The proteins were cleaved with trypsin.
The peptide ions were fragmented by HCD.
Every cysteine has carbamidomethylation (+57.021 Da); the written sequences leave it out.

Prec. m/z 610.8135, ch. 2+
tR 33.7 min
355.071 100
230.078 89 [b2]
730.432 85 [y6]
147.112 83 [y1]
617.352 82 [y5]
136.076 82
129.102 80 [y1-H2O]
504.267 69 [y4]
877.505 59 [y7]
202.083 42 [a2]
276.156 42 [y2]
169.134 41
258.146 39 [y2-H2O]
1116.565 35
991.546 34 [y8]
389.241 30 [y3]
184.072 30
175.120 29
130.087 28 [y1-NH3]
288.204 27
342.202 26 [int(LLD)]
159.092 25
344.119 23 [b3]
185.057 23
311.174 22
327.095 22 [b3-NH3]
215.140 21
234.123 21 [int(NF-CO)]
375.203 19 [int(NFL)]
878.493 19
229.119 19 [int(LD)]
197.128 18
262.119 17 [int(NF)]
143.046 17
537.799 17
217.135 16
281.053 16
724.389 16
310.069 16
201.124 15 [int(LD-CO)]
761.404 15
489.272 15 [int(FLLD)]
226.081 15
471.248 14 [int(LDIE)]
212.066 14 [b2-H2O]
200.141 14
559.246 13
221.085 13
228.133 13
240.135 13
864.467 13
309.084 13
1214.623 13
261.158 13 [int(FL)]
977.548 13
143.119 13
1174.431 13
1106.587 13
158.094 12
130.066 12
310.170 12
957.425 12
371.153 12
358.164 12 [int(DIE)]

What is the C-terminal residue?
It is lysine (K).

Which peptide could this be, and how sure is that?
{"NDNFLLDIEK": "very strong, 99%"}

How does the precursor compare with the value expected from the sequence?
The computed m/z is 610.8115; the error is therefore +3.3 ppm.

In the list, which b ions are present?
b2 and b3.

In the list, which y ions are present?
y1, y2, y3, y4, y5, y6, y7 and y8.